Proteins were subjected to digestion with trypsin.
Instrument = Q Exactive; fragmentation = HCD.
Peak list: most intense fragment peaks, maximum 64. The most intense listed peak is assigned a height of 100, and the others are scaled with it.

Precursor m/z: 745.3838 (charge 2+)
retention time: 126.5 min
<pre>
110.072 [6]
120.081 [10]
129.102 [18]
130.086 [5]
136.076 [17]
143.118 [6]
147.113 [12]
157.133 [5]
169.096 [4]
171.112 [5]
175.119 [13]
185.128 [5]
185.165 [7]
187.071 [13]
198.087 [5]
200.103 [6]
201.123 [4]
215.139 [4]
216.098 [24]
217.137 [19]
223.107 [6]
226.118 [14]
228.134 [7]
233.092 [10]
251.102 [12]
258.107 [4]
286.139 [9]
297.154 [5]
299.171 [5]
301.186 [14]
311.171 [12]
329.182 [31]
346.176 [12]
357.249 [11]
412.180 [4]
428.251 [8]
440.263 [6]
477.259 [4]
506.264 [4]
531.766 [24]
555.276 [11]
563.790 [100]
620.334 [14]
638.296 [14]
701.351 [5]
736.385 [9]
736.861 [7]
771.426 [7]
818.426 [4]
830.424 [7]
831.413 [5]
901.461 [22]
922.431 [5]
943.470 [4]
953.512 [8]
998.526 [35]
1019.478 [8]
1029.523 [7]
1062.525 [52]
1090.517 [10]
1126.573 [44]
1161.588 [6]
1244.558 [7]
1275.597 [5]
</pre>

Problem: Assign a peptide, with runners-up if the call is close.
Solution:
#1 YSLPQADEQTPLK (confidence 99%)

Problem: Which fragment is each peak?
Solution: y1 +K (147.113), y3 +PL (357.249), y7 (830.424), y8 +A (901.461), y9 +Q (1029.523), y10 +P (1126.573), y10++ (563.790), y11++ +L (620.334), b2 +YS (251.102), y1-H2O (129.102), y1-NH3 (130.086), y10-NH3++ (555.276), b2-H2O (233.092), b3-H2O (346.176), a2 (223.107), prec-NH3++ (736.861), int PQA (297.154), int PQAD (412.180), Imm-Y (136.076)

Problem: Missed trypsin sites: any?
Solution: It has none.

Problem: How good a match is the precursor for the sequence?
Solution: The calculated m/z comes out at 745.3803, for an error of +4.7 ppm.

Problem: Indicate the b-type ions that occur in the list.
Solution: b2.